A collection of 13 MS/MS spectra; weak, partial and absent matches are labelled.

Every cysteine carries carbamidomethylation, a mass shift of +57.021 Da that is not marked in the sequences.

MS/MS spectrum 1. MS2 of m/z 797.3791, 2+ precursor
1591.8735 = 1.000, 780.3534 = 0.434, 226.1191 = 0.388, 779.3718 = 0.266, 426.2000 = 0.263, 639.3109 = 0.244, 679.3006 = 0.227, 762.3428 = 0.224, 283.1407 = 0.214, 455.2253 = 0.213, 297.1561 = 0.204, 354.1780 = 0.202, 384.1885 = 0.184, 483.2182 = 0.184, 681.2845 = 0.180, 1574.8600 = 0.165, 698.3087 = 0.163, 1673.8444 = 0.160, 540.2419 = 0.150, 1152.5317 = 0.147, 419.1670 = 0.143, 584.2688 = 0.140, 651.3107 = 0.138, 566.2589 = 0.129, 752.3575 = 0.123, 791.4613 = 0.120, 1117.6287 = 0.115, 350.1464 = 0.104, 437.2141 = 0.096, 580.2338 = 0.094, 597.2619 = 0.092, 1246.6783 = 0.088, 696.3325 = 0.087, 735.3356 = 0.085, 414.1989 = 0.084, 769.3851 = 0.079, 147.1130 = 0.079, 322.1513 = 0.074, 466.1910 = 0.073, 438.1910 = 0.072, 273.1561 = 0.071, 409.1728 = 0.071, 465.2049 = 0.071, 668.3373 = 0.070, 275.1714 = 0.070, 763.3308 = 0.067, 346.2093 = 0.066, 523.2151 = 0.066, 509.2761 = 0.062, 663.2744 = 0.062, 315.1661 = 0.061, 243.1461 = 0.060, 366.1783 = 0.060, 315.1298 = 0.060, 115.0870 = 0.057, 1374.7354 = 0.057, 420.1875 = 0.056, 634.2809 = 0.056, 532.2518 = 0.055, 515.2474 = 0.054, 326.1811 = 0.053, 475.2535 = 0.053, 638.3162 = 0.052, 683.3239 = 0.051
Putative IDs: not identified
Precursor neutral mass: 1592.744 Da

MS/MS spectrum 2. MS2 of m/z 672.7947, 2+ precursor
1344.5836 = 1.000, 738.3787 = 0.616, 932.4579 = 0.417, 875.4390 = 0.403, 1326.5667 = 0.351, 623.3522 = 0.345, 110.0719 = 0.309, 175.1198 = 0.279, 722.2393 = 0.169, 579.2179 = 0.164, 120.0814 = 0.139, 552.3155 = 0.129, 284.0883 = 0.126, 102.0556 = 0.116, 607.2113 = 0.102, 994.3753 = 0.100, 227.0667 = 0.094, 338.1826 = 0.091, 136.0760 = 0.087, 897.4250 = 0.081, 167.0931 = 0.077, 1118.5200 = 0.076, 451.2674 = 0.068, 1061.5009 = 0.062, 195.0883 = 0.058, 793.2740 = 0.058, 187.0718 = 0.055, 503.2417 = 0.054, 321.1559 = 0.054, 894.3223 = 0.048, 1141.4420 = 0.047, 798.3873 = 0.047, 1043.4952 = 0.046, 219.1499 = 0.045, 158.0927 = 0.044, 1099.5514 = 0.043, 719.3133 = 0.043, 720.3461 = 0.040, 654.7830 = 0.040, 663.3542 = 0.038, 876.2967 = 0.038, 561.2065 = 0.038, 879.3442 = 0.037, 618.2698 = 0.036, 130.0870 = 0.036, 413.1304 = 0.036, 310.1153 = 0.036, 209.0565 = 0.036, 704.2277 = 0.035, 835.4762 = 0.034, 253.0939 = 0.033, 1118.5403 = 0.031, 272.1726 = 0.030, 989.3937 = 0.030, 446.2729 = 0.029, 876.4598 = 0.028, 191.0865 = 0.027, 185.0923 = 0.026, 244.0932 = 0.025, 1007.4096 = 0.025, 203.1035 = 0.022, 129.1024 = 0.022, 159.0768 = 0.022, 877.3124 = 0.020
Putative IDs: not identified
Precursor neutral mass: 1343.575 Da

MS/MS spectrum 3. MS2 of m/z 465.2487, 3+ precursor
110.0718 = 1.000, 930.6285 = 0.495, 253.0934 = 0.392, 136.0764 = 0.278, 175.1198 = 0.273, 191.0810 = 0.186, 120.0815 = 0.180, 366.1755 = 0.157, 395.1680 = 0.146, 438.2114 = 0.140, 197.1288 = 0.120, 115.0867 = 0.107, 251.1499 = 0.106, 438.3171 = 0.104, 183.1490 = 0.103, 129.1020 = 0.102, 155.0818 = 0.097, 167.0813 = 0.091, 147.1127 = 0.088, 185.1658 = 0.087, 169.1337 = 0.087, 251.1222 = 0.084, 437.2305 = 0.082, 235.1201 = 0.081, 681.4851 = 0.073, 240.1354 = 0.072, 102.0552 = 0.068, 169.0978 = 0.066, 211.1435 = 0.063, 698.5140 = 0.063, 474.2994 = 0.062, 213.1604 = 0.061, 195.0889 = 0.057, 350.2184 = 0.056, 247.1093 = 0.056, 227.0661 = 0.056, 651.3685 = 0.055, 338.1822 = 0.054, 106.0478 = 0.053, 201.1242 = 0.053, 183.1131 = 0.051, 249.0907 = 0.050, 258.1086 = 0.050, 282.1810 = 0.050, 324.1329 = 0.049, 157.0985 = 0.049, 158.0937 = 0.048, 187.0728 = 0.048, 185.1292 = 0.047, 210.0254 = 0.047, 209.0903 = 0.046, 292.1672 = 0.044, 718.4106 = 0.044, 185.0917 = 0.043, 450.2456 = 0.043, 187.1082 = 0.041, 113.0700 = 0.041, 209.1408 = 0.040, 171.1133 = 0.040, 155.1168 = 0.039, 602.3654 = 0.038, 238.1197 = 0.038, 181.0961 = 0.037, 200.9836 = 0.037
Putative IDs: unassigned
Precursor neutral mass: 1392.724 Da

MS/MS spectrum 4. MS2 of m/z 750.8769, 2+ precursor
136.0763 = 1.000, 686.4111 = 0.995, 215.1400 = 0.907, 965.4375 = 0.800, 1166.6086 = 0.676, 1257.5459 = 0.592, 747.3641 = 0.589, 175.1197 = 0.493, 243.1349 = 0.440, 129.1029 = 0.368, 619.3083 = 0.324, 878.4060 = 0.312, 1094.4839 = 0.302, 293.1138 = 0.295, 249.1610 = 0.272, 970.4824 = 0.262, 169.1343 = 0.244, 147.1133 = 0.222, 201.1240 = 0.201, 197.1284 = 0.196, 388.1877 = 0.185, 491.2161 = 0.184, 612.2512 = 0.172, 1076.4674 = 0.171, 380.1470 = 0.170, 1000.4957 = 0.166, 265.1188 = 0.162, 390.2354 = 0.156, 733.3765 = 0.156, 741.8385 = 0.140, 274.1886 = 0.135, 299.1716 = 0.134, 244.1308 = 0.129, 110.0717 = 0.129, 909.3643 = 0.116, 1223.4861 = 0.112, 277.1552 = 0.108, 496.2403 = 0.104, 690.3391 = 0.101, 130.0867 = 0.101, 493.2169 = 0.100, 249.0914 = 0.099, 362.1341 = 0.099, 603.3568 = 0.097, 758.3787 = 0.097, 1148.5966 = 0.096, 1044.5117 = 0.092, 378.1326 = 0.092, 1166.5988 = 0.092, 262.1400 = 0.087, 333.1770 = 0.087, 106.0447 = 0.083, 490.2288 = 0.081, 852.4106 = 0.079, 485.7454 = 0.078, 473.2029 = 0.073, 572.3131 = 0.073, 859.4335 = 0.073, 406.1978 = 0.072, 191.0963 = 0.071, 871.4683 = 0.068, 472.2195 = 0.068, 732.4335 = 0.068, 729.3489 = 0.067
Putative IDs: not identified
Precursor neutral mass: 1499.739 Da

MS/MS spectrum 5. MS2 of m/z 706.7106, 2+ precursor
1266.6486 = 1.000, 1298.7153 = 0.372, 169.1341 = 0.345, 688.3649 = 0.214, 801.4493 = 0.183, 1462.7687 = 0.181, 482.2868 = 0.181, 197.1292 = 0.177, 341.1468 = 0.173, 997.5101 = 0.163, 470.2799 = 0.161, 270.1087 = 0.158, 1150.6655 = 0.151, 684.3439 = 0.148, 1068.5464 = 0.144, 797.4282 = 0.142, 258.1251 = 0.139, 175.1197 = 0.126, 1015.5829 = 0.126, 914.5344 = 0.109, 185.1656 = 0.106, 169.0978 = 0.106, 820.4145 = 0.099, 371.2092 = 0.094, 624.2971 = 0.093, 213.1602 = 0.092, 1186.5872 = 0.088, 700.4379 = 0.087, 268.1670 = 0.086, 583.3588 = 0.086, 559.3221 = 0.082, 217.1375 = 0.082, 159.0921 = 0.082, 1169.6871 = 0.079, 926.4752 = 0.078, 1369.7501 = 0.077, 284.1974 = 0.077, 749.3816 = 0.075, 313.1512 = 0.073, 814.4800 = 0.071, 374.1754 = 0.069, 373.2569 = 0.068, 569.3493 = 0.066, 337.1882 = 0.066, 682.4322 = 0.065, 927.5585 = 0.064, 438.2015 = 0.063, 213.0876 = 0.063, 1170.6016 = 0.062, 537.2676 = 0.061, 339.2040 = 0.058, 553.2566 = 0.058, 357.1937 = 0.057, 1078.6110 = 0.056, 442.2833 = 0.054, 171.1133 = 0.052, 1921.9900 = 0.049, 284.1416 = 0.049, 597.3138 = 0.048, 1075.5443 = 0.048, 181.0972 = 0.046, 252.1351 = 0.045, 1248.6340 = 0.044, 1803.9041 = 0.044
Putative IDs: no reliable match
Precursor neutral mass: 1411.407 Da

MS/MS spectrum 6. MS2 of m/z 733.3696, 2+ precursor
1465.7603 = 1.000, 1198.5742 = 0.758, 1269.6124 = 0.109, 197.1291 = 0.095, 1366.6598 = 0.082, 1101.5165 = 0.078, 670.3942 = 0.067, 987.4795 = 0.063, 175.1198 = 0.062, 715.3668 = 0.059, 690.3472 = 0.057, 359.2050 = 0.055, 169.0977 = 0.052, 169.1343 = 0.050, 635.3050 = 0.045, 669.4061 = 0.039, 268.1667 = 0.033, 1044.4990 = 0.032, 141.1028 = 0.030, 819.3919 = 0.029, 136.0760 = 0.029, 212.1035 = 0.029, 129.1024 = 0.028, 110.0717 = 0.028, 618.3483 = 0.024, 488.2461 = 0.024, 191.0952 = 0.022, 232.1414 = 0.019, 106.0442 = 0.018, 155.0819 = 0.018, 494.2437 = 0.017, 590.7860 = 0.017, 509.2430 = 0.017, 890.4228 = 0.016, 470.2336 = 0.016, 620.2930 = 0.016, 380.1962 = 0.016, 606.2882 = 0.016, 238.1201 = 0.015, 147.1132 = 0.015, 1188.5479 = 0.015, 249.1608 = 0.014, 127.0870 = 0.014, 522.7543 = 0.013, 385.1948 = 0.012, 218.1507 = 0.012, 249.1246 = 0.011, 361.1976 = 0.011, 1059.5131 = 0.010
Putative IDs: not identified
Precursor neutral mass: 1464.725 Da

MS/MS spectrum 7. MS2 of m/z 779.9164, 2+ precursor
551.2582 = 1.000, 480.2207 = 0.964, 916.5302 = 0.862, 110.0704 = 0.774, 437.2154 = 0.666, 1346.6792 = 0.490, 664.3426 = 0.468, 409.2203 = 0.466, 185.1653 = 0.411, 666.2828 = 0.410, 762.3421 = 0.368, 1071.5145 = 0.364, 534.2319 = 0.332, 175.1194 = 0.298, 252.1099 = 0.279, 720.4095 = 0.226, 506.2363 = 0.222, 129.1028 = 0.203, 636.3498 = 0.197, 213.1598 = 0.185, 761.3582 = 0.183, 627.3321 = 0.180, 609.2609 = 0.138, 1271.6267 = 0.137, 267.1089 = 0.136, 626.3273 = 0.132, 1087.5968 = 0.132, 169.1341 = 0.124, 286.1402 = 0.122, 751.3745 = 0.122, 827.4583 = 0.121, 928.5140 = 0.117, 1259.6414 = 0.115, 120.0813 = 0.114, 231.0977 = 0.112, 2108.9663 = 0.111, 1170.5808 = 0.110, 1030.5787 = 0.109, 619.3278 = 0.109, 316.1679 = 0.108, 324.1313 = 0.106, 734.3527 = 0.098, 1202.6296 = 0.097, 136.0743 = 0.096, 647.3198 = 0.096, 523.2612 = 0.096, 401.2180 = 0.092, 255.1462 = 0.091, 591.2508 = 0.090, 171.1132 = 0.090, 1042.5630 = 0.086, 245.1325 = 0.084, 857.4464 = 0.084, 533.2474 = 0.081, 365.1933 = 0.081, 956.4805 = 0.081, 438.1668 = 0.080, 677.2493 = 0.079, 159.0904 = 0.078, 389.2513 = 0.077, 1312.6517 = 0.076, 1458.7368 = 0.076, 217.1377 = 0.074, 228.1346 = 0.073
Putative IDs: unassigned
Precursor neutral mass: 1557.818 Da

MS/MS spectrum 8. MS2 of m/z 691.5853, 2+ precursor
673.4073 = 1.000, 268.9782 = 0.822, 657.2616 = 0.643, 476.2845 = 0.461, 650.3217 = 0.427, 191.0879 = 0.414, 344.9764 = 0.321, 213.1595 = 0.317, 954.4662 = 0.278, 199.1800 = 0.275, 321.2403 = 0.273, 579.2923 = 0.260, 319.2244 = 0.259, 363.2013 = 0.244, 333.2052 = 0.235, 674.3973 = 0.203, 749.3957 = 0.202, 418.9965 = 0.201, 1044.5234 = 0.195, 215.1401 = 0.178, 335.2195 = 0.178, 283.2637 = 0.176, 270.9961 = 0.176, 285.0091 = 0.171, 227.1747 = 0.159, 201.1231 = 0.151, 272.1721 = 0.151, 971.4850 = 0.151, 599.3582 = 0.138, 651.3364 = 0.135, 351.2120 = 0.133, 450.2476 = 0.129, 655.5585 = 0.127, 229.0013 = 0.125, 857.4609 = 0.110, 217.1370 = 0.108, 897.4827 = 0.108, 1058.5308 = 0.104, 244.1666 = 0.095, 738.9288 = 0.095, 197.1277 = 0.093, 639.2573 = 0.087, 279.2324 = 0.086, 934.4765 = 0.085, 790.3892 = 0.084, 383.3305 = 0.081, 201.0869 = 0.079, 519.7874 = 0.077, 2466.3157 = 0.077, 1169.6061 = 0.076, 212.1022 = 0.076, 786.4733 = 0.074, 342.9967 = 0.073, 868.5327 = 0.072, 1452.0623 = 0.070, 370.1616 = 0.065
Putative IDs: none found
Precursor neutral mass: 1381.156 Da

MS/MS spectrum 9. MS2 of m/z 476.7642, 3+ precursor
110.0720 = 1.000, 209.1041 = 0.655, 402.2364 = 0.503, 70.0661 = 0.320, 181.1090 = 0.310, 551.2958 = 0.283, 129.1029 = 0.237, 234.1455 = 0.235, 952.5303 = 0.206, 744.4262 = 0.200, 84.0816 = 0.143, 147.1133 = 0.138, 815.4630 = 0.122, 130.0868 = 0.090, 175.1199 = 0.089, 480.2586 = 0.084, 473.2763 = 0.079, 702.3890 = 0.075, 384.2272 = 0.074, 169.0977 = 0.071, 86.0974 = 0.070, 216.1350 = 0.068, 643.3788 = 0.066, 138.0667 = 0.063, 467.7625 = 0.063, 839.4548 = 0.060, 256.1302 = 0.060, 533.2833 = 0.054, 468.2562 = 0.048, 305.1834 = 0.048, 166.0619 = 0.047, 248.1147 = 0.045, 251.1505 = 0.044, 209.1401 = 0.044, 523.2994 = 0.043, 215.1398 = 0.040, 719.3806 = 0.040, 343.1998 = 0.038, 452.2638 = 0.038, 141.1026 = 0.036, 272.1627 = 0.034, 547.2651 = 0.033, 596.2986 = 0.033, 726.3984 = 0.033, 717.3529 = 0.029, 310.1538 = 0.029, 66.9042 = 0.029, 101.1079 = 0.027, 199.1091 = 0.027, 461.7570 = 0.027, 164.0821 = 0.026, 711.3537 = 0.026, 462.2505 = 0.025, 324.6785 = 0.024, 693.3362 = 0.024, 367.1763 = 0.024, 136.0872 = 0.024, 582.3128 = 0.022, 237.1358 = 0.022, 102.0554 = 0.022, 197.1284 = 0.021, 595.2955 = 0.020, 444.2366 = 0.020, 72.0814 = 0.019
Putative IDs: no peptide assigned
Precursor neutral mass: 1427.271 Da

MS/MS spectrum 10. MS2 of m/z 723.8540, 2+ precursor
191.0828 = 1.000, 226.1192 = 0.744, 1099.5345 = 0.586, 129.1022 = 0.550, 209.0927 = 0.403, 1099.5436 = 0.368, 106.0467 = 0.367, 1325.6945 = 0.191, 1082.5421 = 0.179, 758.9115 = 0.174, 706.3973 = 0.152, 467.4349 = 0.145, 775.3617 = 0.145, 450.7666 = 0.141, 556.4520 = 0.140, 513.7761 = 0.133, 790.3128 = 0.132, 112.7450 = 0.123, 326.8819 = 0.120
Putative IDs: unidentified
Precursor neutral mass: 1445.693 Da

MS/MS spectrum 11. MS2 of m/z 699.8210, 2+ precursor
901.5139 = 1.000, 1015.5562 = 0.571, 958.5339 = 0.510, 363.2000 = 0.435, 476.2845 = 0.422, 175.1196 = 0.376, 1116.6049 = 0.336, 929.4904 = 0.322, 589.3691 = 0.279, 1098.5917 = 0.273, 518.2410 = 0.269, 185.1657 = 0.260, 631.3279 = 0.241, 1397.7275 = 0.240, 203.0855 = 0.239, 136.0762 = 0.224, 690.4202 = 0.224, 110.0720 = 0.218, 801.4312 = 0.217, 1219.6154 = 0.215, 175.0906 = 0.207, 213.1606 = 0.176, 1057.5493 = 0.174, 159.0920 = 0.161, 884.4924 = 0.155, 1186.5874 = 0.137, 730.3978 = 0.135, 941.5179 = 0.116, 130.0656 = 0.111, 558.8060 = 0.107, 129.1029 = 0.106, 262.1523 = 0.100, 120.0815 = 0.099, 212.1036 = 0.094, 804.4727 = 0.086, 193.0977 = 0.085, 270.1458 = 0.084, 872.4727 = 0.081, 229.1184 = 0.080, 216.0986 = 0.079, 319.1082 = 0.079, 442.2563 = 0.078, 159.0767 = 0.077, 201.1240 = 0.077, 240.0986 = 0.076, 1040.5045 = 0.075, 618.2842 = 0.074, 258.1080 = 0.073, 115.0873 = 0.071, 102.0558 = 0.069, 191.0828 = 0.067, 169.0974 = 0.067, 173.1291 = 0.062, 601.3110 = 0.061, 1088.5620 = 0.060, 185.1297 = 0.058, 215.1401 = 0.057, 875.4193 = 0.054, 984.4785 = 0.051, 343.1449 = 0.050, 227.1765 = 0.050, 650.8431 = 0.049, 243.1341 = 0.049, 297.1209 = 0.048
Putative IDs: no reliable match
Precursor neutral mass: 1397.627 Da

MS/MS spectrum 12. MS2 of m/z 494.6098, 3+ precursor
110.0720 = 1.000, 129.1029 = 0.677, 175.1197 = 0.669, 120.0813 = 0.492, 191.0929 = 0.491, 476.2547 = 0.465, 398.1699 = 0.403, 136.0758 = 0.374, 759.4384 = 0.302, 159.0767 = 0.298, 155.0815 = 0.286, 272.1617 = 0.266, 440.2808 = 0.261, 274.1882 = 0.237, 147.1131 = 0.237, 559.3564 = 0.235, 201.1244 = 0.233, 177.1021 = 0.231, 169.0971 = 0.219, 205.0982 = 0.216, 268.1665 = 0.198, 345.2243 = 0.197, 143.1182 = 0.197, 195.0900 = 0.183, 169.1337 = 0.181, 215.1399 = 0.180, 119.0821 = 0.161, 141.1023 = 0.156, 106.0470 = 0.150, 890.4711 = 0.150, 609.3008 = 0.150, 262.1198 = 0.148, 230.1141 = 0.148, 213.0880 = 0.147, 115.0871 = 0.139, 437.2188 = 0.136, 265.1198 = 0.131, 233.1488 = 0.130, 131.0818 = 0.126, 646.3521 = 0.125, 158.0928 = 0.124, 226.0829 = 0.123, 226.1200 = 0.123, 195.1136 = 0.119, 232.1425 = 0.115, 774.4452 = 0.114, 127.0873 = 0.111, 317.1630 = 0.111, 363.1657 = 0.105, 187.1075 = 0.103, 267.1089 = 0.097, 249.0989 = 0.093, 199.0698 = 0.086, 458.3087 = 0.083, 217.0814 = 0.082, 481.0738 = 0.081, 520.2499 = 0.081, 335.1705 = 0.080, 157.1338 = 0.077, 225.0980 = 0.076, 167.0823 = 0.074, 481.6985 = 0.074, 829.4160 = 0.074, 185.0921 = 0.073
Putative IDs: no confident match
Precursor neutral mass: 1480.808 Da

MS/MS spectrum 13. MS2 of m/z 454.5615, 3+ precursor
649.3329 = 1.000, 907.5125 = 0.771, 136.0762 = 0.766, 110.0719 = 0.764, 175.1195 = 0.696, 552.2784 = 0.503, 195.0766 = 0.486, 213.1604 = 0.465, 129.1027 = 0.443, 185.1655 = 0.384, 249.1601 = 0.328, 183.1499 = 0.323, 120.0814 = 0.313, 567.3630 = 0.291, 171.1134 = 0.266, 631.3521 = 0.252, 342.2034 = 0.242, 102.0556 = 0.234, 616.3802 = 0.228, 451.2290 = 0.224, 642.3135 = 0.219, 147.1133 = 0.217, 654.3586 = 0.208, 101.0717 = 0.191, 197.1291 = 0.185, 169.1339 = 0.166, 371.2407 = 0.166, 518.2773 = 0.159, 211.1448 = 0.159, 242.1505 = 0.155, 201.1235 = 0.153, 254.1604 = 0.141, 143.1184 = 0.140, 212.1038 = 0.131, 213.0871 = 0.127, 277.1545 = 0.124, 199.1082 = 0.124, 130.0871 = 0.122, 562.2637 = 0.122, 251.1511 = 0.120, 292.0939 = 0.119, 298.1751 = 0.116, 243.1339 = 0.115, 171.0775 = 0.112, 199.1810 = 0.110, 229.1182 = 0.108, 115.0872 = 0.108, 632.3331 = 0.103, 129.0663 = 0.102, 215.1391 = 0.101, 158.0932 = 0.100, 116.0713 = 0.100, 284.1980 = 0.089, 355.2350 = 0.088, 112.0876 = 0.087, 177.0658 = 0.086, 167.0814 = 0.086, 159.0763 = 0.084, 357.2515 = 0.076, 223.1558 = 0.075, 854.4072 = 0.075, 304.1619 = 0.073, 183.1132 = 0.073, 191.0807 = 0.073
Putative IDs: unidentified
Precursor neutral mass: 1360.663 Da

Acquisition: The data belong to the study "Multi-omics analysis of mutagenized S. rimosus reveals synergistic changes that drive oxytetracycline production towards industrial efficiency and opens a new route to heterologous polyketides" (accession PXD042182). This sample is of Streptomyces rimosus subsp. rimosus origin. The digesting enzyme was trypsin. These spectra were measured on Q Exactive HF. Multiply charged fragments may be listed at their singly charged m/z, since the data were charge-deconvoluted.